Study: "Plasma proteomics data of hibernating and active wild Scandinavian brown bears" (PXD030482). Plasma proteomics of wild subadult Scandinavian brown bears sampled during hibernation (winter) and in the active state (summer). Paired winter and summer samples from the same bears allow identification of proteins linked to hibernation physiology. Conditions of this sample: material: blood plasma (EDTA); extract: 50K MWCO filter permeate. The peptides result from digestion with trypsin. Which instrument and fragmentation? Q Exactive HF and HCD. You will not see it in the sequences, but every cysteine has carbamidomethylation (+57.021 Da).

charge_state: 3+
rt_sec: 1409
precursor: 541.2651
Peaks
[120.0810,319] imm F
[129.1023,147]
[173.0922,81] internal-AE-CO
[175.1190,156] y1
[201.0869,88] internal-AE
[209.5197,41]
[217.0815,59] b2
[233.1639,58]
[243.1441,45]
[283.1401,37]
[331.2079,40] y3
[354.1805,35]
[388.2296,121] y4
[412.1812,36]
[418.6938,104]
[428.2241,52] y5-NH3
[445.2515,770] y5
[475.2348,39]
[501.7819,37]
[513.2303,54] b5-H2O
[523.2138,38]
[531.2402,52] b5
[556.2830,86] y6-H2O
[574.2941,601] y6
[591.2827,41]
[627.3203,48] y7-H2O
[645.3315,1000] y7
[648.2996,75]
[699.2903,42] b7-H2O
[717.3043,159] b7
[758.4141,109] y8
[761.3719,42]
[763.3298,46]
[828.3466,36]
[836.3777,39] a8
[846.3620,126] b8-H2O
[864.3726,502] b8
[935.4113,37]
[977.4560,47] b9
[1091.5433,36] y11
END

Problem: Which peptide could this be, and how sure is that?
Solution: TDGKEGEFIAEGGGVR
ID confidence: 0.99

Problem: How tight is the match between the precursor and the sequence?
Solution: By calculation the m/z is 541.2654, which means an error of -0.5 ppm.

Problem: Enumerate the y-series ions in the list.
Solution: y1, y3, y4, y5, y6, y7, y8 and y11.

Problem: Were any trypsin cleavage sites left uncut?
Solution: 1, C-terminal to K4.